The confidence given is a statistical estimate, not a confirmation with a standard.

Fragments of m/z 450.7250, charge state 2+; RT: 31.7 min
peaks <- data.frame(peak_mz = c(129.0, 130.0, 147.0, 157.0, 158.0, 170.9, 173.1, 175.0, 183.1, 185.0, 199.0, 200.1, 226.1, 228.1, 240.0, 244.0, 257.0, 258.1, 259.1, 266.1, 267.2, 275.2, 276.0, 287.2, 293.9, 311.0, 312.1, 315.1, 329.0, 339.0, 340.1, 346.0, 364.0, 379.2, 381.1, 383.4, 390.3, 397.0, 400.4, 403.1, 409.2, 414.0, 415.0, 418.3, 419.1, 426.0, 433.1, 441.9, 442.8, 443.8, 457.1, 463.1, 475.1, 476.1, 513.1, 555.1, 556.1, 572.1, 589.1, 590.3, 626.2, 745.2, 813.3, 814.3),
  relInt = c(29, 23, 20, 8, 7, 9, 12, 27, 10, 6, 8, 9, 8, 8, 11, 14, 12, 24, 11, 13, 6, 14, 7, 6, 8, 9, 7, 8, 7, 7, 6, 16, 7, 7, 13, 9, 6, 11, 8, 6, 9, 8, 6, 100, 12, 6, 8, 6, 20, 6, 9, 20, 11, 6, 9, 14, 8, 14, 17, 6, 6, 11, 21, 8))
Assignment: EAQPEAGAK
Match probability: 0.95
Alternative assignments: none
Modifications: none
Molecular formula: C37H61N11O15
Theoretical neutral mass: 899.4349 Da
Mass error: +0.7 ppm
Backbone bonds with an ion: 5 of 8
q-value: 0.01
Source protein: Leukocyte receptor cluster member 9 (LENG9, Q96B70)
Labelled peaks:
- 129.0: y1-H2O
- 258.1: y3-NH3
- 147.0: y1
- 346.0: y4
- 275.2: y3
- 555.1: b5
- 572.1: y6
- 257.0: y3-H2O
- 173.1: a2
- 475.1: y5
- 457.1: y5-H2O
- 311.0: b3-H2O
- 329.0: b3
- 426.0: b4
- 626.2: b6

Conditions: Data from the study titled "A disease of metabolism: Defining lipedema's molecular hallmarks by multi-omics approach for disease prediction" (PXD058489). Organism of origin: Homo sapiens. Experimental condition: run type: fraction series; material: subcutaneous adipose tissue; fraction: gel slice 1. Proteins were subjected to digestion with trypsin. Which instrument? Orbitrap Fusion Lumos. The fragment scans are low resolution (about ±0.5 m/z).